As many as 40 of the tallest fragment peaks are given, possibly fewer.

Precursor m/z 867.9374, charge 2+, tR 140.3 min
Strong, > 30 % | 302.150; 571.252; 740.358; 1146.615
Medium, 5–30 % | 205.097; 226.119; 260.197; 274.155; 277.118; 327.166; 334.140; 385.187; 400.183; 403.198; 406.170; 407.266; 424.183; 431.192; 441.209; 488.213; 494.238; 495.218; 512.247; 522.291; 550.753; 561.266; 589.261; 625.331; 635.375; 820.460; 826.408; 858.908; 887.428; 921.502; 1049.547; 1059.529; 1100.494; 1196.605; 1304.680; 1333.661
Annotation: y2 260.20, y3 407.27, y4 522.29, y5 635.38, y7 820.46, y8 921.50, y11 1146.62, y13 1304.68, b3 302.15, b4 431.19, b5 488.21, b6 589.26, b12 1100.49, b6-18 571.25, a3 274.16, a4 403.20, a6 561.27, int. GF 205.10, int. PGA 226.12, int. FE 277.12, int. TPGA 327.17, int. GFE 334.14, int. PGATN 441.21, int. PGATNA 512.25
Call: PGFEGTPGATNAIDFLK
Match probability: 99%
Molecular formula: C79H119N19O25
Mass error: -1.3 ppm
Stretches of unproven order: P1-F3, P7-A9, N11-A12, L16-K17

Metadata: Sample from Chlorobaculum tepidum TLS. Experimental condition: material: whole cell lysate; time: 40 hours post incubation. The peptides come from proteins digested with trypsin. Frag. method: HCD.